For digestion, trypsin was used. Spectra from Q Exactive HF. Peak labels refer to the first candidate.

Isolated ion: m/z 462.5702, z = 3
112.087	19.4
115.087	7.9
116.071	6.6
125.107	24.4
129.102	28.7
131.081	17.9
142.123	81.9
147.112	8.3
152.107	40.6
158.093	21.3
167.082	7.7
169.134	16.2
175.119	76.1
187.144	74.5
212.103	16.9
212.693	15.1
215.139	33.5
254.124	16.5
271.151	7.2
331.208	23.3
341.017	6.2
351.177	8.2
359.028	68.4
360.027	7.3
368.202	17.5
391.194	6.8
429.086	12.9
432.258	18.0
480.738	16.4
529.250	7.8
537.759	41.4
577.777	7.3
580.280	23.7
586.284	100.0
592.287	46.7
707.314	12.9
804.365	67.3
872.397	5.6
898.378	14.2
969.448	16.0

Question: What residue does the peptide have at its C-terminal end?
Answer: The residue is arginine (R).

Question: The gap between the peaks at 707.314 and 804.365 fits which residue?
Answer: The observed gap, 97.051, agrees with the residue mass of proline (P), 97.053.

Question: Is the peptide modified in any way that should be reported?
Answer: Yes: carbamidomethylation on C8.

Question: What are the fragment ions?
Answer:
175.119: y1 +R
331.208: y3 +GV
432.258: y4 +T
592.287: y5 +C(cam)
707.314: y6 +D
804.365: y7 +P
480.738: y8++ +R
537.759: y9++ +N
586.284: y10++ +P
391.194: y10+++
215.139: b2 +LT
158.093: y1-NH3
529.250: y9-NH3++
577.777: y10-NH3++
187.144: a2
212.103: int. PN
271.151: int. NR
368.202: int. PNR
580.280: int. PNRPD
112.087: R-NH3 immonium

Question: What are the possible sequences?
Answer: LTPNRPDC(cam)TGVR
Chance of being right: 99%